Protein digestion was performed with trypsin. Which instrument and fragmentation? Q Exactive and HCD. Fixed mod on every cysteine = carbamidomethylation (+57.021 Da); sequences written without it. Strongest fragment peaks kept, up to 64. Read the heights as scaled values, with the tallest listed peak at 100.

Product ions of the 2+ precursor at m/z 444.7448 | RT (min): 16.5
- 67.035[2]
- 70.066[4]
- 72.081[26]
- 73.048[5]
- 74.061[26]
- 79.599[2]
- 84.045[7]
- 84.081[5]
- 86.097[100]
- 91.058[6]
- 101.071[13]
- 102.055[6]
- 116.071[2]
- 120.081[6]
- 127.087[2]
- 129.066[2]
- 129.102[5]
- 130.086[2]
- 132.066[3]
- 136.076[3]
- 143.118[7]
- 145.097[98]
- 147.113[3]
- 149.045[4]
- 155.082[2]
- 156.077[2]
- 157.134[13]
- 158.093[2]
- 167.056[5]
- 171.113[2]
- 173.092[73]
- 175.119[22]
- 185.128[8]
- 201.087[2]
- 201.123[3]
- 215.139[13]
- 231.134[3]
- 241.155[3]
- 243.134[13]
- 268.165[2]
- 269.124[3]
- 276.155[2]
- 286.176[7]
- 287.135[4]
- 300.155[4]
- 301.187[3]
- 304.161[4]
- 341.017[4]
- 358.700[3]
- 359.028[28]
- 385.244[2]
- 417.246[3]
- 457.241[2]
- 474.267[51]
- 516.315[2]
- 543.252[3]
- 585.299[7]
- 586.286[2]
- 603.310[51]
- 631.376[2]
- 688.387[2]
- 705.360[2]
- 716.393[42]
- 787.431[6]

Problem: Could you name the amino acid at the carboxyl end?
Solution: R = arginine.

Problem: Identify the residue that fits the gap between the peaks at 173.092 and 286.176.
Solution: The peaks are 113.084 apart, matching leucine or isoleucine (L/I) with residue mass 113.084.

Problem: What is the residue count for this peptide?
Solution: 8 residues long.

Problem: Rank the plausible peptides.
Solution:
1) TALEGIER: 0.99

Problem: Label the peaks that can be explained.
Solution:
- y1 +R, 175.12
- y2 +E, 304.16
- y3 +I, 417.25
- y4 +G, 474.27
- y5 +E, 603.31
- y6 +L, 716.39
- y6 2+, 358.70
- y7 +A, 787.43
- b2 +TA, 173.09
- b3 +L, 286.18
- y1-NH3, 158.09
- y2-NH3, 287.14
- y4-NH3, 457.24
- y5-H2O, 585.30
- y5-NH3, 586.29
- b2-H2O, 155.08
- b3-H2O, 268.17
- a1, 74.06
- a2, 145.10
- internal-GI-CO, 143.12
- internal-AL-CO, 157.13
- internal-GI, 171.11
- internal-AL, 185.13
- internal-LE-CO, 215.14
- internal-LE, 243.13
- internal-LEG, 300.16
- E-H2O immonium, 84.05
- L/I immonium, 86.10
- E immonium, 102.06